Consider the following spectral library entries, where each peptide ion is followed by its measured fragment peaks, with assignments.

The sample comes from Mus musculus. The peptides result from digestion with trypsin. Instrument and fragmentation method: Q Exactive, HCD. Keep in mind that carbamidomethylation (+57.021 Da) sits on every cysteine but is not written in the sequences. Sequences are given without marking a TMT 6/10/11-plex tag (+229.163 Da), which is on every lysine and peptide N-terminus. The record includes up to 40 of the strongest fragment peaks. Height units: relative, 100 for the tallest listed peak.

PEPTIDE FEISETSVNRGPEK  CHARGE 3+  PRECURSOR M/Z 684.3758
{110.072, 8};{120.081, 9} "immonium F";{173.150, 7};{175.119, 5};{176.160, 7}
{186.153, 6};{188.160, 10};{202.107, 15};{230.170, 100} "intact tag";{284.186, 14}
{349.244, 7} "a1";{355.070, 5};{359.028, 19};{376.276, 35} "y1";{377.238, 10} "b1"
{478.286, 6} "a2";{485.287, 6};{505.319, 5} "y2";{506.281, 27} "b2";{602.372, 10} "y3"
{608.845, 10} "y9(2+)";{619.366, 12} "b3";{621.379, 17};{653.382, 6};{659.392, 23} "y4"
{676.888, 8};{678.704, 9} "precursor-NH3(3+)";{697.410, 14};{706.400, 7} "b4";{773.427, 6} "y12(2+)"
{835.441, 10} "b5";{837.945, 9} "y13(2+)";{847.435, 6};{888.484, 6};{911.477, 5}
{938.998, 7};{946.524, 6};{947.012, 12};{947.516, 25};{1023.517, 6} "b7"
Probability: 99%

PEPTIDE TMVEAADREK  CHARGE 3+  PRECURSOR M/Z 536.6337
{102.056, 12} "immonium E";{110.072, 7};{114.092, 7};{123.117, 12};{158.118, 18}
{175.119, 9};{186.153, 7};{188.128, 12};{188.160, 13};{202.108, 6}
{216.123, 42};{230.170, 100} "intact tag";{299.062, 27};{301.058, 8};{303.224, 7} "a1"
{324.217, 7};{331.214, 60} "b1";{376.276, 41} "y1";{400.888, 8};{459.764, 28} "y6(2+)"
{462.258, 26} "b2";{487.309, 8} "y2-H2O";{504.297, 6};{505.321, 20} "y2";{538.294, 9}
{552.288, 6} "b8(2+)";{561.328, 20} "b3";{625.816, 10};{639.340, 7} "y9(2+)";{689.864, 7}
{690.369, 42} "b4";{717.372, 7};{725.384, 7};{725.881, 20};{726.383, 25}
{726.886, 26};{759.419, 6} "y4-NH3";{761.408, 13} "b5";{947.467, 6} "b7";{1293.636, 7}
Probability: 99%

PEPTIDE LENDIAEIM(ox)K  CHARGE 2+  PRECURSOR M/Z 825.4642
{173.149, 4};{176.160, 6};{186.153, 6};{188.160, 8};{229.167, 3}
{230.170, 100} "intact tag";{260.204, 3};{273.212, 8};{301.244, 10};{315.259, 20} "a1"
{343.254, 28} "b1";{376.275, 29} "y1";{444.302, 7} "a2";{459.312, 36} "y2-CH4SO";{472.297, 23} "b2"
{558.346, 3} "a3";{572.397, 18} "y3-CH4SO";{586.339, 10} "b3";{629.383, 3};{701.366, 74} "b4"
{701.436, 10} "y4-CH4SO";{772.476, 15} "y5-CH4SO";{784.951, 6};{792.961, 4};{793.462, 79} "precursor-CH4SO(2+)"
{814.451, 14} "b5";{818.451, 3};{885.484, 14} "b6";{885.560, 18} "y6-CH4SO";{986.531, 4} "a7"
{1000.582, 3} "y7-CH4SO";{1014.529, 29} "b7";{1099.618, 9} "a8";{1114.628, 6} "y8-CH4SO";{1127.614, 8} "b8"
{1210.646, 3} "b9-CH4SO";{1243.675, 5} "y9-CH4SO";{1356.745, 3};{1428.794, 9};{1430.798, 12}
Probability: 99%